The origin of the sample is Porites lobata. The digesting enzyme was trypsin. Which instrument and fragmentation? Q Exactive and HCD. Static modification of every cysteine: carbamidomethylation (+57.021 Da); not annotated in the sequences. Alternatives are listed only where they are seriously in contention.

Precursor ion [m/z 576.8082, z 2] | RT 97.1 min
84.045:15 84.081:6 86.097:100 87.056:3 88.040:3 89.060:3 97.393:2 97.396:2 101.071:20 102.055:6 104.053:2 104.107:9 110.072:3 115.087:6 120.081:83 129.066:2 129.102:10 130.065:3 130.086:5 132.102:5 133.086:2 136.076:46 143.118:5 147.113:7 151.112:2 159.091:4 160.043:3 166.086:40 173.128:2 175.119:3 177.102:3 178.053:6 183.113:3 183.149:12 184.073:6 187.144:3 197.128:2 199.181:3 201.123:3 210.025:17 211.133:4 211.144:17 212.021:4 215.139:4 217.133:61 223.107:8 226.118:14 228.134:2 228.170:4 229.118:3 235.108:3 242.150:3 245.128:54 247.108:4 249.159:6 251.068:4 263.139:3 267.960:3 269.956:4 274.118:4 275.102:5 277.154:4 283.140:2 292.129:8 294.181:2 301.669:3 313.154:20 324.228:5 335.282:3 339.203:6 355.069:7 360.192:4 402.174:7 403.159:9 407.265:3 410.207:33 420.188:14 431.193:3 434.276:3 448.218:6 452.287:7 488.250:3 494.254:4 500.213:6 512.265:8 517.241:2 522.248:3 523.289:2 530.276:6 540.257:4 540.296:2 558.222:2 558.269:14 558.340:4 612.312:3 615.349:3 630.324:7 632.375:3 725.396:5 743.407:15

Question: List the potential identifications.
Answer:
1) QYQPLLPFF	99%

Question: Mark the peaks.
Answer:
- 84.045: imm Q-17
- 86.097: imm L/I
- 101.071: a1
- 120.081: imm F
- 136.076: imm Y
- 166.086: y1
- 183.149: internal PL-28
- 211.144: internal PL
- 217.133: internal PF-28
- 226.118: internal QP
- 245.128: internal PF
- 274.118: b2-18
- 275.102: b2-17
- 292.129: b2
- 313.154: y2
- 324.228: internal PLL
- 339.203: internal QPL
- 402.174: b3-18
- 403.159: b3-17
- 410.207: y3
- 420.188: b3
- 452.287: internal QPLL
- 500.213: b4-17
- 517.241: b4
- 523.289: y4
- 612.312: b5-18
- 630.324: b5
- 725.396: b6-18
- 743.407: b6

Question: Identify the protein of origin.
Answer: Calsequestrin (PLOB_00014922, A0ABN8NEV3), residues 199 to 207.

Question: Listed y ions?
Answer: y1, y2, y3 and y4.

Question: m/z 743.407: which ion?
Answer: The ion observed at m/z 743.407 is b6. It represents the first 6 residues (QYQPLL), charge 1+.

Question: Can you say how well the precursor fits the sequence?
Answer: The theoretical value, m/z 576.8080, yields a relative error of +0.3 ppm.